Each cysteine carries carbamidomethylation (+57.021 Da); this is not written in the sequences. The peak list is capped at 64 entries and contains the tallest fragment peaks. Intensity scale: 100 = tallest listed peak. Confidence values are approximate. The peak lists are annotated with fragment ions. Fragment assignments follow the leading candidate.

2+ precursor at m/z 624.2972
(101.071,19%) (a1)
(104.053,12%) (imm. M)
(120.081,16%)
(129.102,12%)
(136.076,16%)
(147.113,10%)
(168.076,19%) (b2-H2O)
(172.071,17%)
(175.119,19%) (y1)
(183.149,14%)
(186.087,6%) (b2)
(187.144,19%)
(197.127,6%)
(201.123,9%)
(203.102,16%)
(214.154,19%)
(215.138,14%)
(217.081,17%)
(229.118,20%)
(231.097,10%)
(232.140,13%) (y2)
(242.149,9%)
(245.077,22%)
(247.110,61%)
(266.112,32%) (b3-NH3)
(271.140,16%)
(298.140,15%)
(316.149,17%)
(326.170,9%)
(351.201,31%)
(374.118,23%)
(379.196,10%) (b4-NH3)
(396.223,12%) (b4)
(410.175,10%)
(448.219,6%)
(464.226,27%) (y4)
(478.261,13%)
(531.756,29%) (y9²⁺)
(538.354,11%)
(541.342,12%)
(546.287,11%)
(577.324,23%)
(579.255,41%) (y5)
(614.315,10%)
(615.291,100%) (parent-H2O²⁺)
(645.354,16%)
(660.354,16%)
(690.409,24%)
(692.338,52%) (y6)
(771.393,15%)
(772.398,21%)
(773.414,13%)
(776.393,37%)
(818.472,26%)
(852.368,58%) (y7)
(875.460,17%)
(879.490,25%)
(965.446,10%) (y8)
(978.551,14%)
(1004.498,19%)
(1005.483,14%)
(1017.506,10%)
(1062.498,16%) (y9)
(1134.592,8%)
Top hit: QGPLCLDTMGR
Certainty: 99%
PTMs: only the fixed ones | Monoisotopic mass: 1246.5798 Da | Mass error: +0.0 ppm | Share of listed intensity explained: 37% | Backbone bonds with an ion: 8 of 10 | Source protein: Polypeptide N-acetylgalactosaminyltransferase (NEZAVI_LOCUS15062, A0A9P0HSA0) | Order not shown by the fragments: Q1-G2, T8-M9

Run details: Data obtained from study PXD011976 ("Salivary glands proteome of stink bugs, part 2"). Source species: Nezara viridula. Experimental condition: material: salivary glands; sex and stage: mature female; extract: soluble protein extract, trypsin digest. Cleavage enzyme: trypsin. Acquisition was done on Q Exactive Plus.